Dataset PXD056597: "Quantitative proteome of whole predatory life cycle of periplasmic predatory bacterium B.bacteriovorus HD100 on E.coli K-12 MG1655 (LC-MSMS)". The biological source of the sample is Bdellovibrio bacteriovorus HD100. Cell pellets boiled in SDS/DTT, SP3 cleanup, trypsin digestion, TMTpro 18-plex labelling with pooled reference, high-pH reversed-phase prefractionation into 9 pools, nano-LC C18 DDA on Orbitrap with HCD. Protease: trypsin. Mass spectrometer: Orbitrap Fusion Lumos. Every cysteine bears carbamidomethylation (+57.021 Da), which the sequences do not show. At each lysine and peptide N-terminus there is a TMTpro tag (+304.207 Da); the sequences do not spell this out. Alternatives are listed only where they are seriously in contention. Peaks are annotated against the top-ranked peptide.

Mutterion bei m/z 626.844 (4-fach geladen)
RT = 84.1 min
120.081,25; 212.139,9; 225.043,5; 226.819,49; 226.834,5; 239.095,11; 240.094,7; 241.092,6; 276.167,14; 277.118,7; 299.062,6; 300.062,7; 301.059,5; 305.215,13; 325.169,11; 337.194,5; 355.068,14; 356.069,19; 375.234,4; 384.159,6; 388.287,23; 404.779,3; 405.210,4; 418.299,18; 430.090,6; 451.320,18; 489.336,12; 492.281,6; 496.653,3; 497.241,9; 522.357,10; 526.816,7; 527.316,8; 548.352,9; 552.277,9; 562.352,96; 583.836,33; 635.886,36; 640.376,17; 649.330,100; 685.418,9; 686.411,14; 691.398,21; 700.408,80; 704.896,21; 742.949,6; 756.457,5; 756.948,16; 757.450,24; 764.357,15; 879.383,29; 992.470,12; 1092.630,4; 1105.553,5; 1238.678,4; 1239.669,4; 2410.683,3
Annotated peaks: 276.167 y_2; 405.210 y_3; 552.277 y_4; 649.330 y_5; 325.169 y_5^2; 764.357 y_6; 879.383 y_7; 992.470 y_8; 1105.553 y_9; 418.299 b_1; 489.336 b_2; 691.398 b_4; 562.352 b_5^2; 635.886 b_6^2; 700.408 b_7^2; 756.948 b_8^2; 277.118 internal FE; 120.081 F immonium; 305.215 cleaved tag; 757.450 b_8^2+i
Proposed peptide: IASDKFELIDDPFETR, 65%; IASDKFELLDDPFETR, 35%